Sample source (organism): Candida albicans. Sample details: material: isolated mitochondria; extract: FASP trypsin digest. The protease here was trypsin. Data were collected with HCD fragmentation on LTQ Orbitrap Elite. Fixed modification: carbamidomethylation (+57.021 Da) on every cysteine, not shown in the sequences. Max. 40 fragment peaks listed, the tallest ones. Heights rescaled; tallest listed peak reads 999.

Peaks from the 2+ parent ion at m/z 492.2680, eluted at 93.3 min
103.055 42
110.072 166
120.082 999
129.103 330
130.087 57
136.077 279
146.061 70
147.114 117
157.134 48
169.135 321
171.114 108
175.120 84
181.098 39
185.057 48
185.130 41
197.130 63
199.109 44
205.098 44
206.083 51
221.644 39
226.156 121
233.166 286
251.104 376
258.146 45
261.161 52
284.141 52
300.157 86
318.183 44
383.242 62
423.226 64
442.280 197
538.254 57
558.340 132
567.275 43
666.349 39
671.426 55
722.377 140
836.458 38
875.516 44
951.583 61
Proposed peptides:
- FIAIDFEK picked at isotope +1 (confidence 80%)
Explained peaks:
imm F	120.082
y1-18	129.103
y1-17	130.087
y1	147.114
a2	233.166
y2-18	258.146
b2	261.161
int AID	300.157
y3	423.226
y4	538.254
y6	722.377